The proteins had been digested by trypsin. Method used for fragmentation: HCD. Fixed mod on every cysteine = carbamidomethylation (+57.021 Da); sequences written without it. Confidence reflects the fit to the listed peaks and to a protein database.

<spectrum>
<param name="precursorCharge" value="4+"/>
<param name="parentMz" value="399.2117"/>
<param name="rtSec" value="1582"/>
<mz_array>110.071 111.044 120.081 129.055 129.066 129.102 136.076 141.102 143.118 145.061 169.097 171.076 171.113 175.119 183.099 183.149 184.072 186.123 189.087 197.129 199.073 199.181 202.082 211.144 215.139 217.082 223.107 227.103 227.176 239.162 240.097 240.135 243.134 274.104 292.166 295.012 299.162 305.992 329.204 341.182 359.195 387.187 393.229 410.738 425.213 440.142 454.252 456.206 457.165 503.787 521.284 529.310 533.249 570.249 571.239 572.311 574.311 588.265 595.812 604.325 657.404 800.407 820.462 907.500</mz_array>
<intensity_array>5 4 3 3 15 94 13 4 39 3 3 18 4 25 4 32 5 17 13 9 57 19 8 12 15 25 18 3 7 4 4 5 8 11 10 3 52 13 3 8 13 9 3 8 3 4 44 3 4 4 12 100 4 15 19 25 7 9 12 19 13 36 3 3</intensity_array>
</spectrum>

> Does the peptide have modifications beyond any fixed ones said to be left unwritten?
None to report.

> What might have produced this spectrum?
TDGISNVSYKPKER
Certainty: high

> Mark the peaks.
* 529.310 = y4
* 199.073 = b2-18
* 454.252 = y7^2
* 143.118 = internal-GI-28
* 217.082 = b2
* 175.119 = y1
* 571.239 = b6-17
* 604.325 = y10^2
* 570.249 = b6-18
* 189.087 = a2
* 359.195 = a4
* 136.076 = imm Y
* 657.404 = y5
* 595.812 = y10-17^2
* 274.104 = b3
* 292.166 = internal-YK
* 387.187 = b4
* 588.265 = b6
* 410.738 = y6^2
* 202.082 = internal-SN
* 184.072 = internal-SN-18
* 171.113 = internal-GI
* 503.787 = y8^2
* 907.500 = y7
* 820.462 = y6
* 456.206 = b5-18
* 329.204 = y5^2

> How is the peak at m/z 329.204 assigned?
m/z 329.204 is y5^2: the last 5 residues (KPKER), charge 2+.

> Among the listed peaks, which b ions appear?
b2, b3, b4 and b6.

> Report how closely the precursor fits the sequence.
The mass error is +1.2 ppm, as the calculated m/z is 399.2112.

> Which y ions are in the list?
y1, y4, y5, y6, y7, y8 and y10.